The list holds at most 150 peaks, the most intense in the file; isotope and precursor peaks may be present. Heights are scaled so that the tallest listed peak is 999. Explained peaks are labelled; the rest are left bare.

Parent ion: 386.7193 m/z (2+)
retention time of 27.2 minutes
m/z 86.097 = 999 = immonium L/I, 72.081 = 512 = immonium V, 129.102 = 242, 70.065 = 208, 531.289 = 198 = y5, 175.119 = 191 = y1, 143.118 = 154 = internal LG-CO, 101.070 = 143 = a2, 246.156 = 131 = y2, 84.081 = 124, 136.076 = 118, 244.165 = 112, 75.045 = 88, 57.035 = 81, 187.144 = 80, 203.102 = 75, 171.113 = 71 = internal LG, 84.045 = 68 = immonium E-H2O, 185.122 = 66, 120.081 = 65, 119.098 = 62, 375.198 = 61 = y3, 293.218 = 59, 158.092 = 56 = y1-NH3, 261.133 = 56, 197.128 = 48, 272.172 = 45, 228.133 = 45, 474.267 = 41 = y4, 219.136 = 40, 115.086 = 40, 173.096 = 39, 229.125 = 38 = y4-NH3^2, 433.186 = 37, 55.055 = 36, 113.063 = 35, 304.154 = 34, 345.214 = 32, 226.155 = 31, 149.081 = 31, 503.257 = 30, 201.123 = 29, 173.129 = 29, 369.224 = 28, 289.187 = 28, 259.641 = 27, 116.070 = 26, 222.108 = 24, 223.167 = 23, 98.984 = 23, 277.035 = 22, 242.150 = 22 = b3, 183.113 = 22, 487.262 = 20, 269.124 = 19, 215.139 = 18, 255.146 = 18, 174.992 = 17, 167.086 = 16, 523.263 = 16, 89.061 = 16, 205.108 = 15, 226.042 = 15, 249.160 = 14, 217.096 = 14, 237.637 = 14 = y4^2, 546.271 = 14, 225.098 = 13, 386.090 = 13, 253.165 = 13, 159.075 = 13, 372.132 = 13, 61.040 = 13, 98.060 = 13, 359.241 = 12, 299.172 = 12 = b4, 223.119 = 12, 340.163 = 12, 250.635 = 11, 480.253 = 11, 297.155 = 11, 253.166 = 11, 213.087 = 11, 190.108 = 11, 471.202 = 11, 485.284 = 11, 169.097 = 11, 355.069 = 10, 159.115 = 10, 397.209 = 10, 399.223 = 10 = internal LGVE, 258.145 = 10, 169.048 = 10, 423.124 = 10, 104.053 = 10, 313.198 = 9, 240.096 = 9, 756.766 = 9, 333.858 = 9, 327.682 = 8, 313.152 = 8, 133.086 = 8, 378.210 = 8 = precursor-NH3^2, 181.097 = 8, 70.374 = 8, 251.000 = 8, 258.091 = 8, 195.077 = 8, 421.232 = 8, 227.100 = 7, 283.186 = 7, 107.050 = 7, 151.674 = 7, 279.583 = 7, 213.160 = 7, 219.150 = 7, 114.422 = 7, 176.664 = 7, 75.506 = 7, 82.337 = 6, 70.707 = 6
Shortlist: {"GALGVEAR": 0.95}
Molecular formula: C32H57N11O11
Calculated monoisotopic mass: 771.4239 Da
Precursor error: +0.2 ppm
Explained intensity: 48%
Backbone bonds with an ion: 5 of 7
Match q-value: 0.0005
Observed mass: 771.424 Da
Residues the ladder does not order: G1-L3

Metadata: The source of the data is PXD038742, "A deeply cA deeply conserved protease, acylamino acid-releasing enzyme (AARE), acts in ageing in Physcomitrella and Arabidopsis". Recorded for this sample: organism: Physcomitrella patens. The proteins were cleaved with trypsin. Source instrument: Q Exactive.